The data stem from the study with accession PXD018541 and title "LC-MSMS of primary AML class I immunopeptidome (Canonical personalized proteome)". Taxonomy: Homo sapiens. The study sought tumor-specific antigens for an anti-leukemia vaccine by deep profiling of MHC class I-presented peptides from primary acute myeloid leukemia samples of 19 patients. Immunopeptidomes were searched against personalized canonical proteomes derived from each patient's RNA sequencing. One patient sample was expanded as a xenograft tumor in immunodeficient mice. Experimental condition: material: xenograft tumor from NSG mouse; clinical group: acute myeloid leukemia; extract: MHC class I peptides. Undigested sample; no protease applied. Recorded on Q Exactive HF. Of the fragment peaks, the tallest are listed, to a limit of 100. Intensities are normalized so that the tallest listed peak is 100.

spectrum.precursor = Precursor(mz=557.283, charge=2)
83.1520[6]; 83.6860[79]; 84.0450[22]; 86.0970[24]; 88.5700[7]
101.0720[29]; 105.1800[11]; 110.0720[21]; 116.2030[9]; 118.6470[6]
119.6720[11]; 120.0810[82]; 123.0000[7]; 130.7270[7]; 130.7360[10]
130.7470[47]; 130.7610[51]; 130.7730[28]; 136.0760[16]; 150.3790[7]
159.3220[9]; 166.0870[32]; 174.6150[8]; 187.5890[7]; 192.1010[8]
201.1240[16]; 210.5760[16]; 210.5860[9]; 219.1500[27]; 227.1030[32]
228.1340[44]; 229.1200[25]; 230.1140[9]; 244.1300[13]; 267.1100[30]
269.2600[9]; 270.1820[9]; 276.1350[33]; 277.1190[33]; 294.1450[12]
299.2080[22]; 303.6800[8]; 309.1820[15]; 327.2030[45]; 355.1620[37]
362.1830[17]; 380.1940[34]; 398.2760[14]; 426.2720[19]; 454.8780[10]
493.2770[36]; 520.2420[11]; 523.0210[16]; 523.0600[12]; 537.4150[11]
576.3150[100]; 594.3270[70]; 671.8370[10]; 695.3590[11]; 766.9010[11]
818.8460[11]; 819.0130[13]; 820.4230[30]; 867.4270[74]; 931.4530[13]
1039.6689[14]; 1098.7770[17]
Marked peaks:
84.0450: E-H2O immonium
86.0970: L/I immonium
101.0720: Q immonium
110.0720: H immonium
120.0810: F immonium
166.0870: y1
267.1100: b2
276.1350: y2-H2O
277.1190: y2-NH3
294.1450: y2
355.1620: internal PEQ
362.1830: b3-H2O
380.1940: b3
493.2770: b4
520.2420: y4
576.3150: b5-H2O
594.3270: b5
820.4230: b7
931.4530: b8-NH3
Best candidate: HEIITPEQF
Reliability: firm, 99%
Modified residues: none; Molecular formula: C51H76N12O16; Matched intensity: 43%; Neutral mass: 1112.551 Da